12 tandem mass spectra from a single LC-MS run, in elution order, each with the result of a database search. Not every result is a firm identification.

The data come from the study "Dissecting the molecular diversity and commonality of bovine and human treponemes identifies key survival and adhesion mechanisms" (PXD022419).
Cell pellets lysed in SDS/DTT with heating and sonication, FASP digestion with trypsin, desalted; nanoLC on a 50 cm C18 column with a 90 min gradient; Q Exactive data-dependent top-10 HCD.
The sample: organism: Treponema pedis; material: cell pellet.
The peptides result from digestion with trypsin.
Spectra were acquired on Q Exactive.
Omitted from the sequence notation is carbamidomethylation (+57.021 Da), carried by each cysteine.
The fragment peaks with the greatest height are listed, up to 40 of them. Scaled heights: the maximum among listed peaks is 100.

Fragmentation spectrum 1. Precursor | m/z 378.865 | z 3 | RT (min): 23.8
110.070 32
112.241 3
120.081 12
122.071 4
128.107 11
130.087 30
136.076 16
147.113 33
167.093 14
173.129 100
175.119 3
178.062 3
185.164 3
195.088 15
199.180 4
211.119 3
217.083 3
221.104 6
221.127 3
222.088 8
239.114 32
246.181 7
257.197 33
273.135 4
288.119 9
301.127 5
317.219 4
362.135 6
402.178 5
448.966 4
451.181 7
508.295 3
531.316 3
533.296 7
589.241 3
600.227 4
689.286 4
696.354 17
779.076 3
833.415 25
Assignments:
y1 +K	147.113
y2 +V	246.181
y3 +A	317.219
y5 +SE	533.296
y6 +Y	696.354
y7 +H	833.415
y1-NH3	130.087
a2	173.129
int(TH-CO)	211.119
int(SE)	217.083
int(TH-H2O)	221.104
int(TH)	239.114
int(HY-CO)	273.135
int(SEA)	288.119
int(HY)	301.127
int(THY)	402.178
int(YSEA)	451.181
H immonium	110.070
Y immonium	136.076
Putative peptide: SITHYSEAVK
Confidence: high

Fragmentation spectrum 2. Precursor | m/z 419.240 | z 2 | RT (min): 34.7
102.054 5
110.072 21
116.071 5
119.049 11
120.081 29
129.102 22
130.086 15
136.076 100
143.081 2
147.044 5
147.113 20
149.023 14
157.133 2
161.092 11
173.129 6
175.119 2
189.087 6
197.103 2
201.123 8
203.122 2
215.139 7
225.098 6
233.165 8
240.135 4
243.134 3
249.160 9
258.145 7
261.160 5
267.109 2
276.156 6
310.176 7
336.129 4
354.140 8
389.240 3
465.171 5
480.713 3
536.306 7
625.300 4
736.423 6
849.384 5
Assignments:
y1 +K	147.113
y2 +E	276.156
y3 +I	389.240
y4 +F	536.306
y6 +SL	736.423
b2 +TS	189.087
y1-H2O	129.102
y1-NH3	130.086
y2-H2O	258.145
a2	161.092
E immonium	102.054
F immonium	120.081
Putative peptide: TSLFIEK
Confidence: high

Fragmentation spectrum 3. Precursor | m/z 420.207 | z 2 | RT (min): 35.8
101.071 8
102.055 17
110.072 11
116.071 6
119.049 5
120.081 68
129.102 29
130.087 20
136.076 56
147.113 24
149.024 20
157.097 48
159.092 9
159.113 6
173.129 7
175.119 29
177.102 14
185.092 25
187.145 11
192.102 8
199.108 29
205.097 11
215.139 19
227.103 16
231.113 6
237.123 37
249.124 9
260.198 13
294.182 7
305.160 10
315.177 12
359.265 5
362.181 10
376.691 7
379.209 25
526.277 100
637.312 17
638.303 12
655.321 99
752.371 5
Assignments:
y1 +R	175.119
y3 +GF	379.209
y4 +F	526.277
y5 +E	655.321
y6 +P	752.371
y6(2+)	376.691
b2 +SP	185.092
y2-NH3	305.160
y3-NH3	362.181
y5-H2O	637.312
a2	157.097
int(FG-CO)	177.102
int(PE-CO)	199.108
int(FG)	205.097
int(PE)	227.103
E immonium	102.055
F immonium	120.081
Putative peptide: SPEFGFR
Confidence: high

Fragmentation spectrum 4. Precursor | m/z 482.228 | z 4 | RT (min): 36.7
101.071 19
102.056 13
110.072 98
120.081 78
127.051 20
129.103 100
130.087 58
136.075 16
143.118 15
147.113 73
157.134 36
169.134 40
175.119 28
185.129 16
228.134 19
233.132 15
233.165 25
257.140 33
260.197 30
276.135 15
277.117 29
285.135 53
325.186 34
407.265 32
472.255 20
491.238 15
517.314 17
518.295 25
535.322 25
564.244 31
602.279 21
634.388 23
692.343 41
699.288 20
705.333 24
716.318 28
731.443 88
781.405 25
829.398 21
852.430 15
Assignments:
y1 +R	175.119
y4 +EME	564.244
y5 +K	692.343
y6 +H	829.398
b2 +HF	285.135
a2	257.140
E immonium	102.056
H immonium	110.072
F immonium	120.081
Putative peptide: HFPADTLEDAHKEMER
Confidence: fairly high

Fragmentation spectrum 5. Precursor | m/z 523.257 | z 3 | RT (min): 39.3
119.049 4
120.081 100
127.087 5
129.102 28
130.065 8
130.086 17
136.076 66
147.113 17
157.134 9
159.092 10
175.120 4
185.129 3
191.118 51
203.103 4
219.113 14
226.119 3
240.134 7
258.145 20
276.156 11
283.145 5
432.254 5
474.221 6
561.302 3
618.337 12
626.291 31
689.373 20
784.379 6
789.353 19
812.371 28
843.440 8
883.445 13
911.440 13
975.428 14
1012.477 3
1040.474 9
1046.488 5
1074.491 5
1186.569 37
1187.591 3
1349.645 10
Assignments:
y1 +K	147.113
y2 +E	276.156
y4 +WV	561.302
y10	1349.645
b2 +AF	219.113
y1-H2O	129.102
y1-NH3	130.086
y2-H2O	258.145
a2	191.118
prec(2+)	784.379
int(PQ)	226.119
int(PQRED)	626.291
int(PQREDW)	812.371
F immonium	120.081
Y immonium	136.076
W immonium	159.092
Putative peptide: AFYPQREDWVEK
Confidence: fairly high

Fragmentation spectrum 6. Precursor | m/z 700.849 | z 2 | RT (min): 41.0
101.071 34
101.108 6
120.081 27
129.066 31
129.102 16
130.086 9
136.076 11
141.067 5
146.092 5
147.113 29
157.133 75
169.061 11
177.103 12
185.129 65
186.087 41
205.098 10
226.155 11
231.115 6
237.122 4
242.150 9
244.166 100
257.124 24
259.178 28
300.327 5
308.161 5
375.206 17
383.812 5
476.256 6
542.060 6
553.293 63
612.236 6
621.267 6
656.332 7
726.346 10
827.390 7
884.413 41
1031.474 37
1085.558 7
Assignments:
y1 +K	147.113
y2 +P	244.166
y3 +M	375.206
y4 +T	476.256
y6 +SY	726.346
y7 +T	827.390
y8 +G	884.413
y9 +F	1031.474
b2 +LA	185.129
b3 +G	242.150
y1-H2O	129.102
y1-NH3	130.086
y2-H2O	226.155
a2	157.133
int(AG)	129.066
int(FG-CO)	177.103
int(GQ)	186.087
int(FG)	205.098
int(AGQ)	257.124
Q immonium	101.071
K immonium	101.108
F immonium	120.081
Y immonium	136.076
Putative peptide: LAGQFGTSYTMPK
Confidence: high

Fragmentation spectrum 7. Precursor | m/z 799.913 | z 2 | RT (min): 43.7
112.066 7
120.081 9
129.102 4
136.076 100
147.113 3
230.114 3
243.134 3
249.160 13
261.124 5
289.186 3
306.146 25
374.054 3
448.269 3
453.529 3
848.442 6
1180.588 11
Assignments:
y1 +K	147.113
y3 +AA	289.186
y9	848.442
y13	1180.588
b3 +AAY	306.146
y1-H2O	129.102
F immonium	120.081
Y immonium	136.076
Putative peptide: AAYIGGAFGTSNSLAAK
Confidence: fairly high

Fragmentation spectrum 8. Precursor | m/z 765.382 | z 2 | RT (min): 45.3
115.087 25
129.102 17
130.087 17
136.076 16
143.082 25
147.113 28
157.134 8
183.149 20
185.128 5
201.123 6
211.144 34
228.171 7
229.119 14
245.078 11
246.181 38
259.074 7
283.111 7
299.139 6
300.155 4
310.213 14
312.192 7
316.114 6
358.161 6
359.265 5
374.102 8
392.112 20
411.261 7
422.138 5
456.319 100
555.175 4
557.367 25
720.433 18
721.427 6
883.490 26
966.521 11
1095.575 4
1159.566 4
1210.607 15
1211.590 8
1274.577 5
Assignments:
y1 +K	147.113
y2 +V	246.181
y3 +I	359.265
y4 +P	456.319
y5 +T	557.367
y6 +Y	720.433
y7 +Y	883.490
y9 +EM(+15.99)	1159.566
b2 +AA	143.082
y1-H2O	129.102
y1-NH3	130.087
y9-CH4SO	1095.575
y10-CH4SO	1210.607
a2	115.087
a3	228.171
int(AI-CO)	157.134
int(PI-CO)	183.149
int(AI)	185.128
int(ID-CO)	201.123
int(PI)	211.144
int(ID)	229.119
int(DE)	245.078
int(AID)	300.155
int(PIV)	310.213
int(TPI)	312.192
int(IDE)	358.161
int(DEM(+15.99)-H2O)	374.102
int(DEM(+15.99))	392.112
int(TPIV)	411.261
int(DEM(+15.99)Y)	555.175
Y immonium	136.076
Putative peptide: AAIDEM(+15.99)YYTPIVK
Confidence: high

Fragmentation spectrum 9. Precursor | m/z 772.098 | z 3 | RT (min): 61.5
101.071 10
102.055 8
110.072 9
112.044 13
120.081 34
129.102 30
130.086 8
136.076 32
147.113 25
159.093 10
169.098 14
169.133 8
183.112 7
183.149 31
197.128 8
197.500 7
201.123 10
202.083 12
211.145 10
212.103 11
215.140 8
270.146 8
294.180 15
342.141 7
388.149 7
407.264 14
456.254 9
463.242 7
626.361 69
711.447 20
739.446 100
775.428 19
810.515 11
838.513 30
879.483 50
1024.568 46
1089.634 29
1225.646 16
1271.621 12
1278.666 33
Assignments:
y1 +K	147.113
y2 +F	294.180
y3 +L	407.264
y8	879.483
y10 +PI	1089.634
b4	456.254
b6 +VA	626.361
b7 +L	739.446
b8 +V	838.513
b10 +AD	1024.568
b12 +NS	1225.646
y1-H2O	129.102
y1-NH3	130.086
y7-NH3	775.428
a7	711.447
a8	810.515
int(IS-H2O)	183.112
int(PI-CO)	183.149
int(IS)	201.123
int(NS)	202.083
int(PI)	211.145
E immonium	102.055
F immonium	120.081
Putative peptide: RLGEVALVADNSPISNTGILFK
Confidence: fairly high

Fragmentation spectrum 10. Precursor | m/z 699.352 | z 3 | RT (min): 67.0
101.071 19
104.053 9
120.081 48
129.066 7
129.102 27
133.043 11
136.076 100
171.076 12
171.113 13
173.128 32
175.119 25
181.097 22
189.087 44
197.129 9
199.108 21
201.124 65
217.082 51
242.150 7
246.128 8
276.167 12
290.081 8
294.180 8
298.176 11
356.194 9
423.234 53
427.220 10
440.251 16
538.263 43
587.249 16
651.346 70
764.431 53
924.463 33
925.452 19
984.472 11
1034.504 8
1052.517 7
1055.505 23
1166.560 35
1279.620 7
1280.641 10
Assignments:
y8	984.472
y9 +A	1055.505
y1-H2O	129.102
y16-H2O(2+)	925.452
a2	201.124
a3	298.176
F immonium	120.081
C(cam) immonium	133.043
Putative peptide: DIPSLECIIAFDNADFKK
Confidence: low
Probable co-eluting peptide: SEYPTLQLNQCILDFTR [z=3] - y1 175.119, b2 217.082, y2 276.167, y3 423.234, y4 538.263, y5 651.346, y6 764.431, y7 924.463, y8 1052.517, y9 1166.560

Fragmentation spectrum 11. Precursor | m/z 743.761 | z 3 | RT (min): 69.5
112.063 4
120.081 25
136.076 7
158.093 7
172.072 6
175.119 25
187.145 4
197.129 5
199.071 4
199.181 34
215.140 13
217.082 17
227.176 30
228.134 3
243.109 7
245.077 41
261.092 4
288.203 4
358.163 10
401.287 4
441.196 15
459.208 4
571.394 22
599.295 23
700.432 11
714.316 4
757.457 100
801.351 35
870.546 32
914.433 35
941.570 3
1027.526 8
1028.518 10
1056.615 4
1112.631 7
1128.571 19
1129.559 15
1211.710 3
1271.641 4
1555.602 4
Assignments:
y1 +R	175.119
y2 +I	288.203
y3 +I	401.287
y5 +GI	571.394
y6 +E	700.432
y7 +G	757.457
y8 +L	870.546
y9 +A	941.570
y11 +GN	1112.631
y12 +V	1211.710
b2 +IL	227.176
y1-NH3	158.093
b12-NH3	1271.641
a2	199.181
int(GN)	172.072
int(LN)	228.134
int(GNA)	243.109
F immonium	120.081
Putative peptide: ILLNTQTFSVGNALGEGIIIR
Confidence: high
Probable co-eluting peptide: DEITLLSDYFNR [z=2] - b2 245.077, b3 358.163, b4 459.208, y4 599.295, y5 714.316, y6 801.351, y7 914.433, y8 1027.526, y9 1128.571

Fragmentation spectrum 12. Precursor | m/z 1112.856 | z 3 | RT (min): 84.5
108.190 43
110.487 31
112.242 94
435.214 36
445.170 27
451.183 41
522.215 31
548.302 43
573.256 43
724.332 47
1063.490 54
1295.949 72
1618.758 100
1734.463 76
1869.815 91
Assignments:
y4	435.214
y5 +I	548.302
y9	1063.490
b4	451.183
Putative peptide: YADTYATTPSTSPMCGPFVLLDDWVINSSK
Confidence: low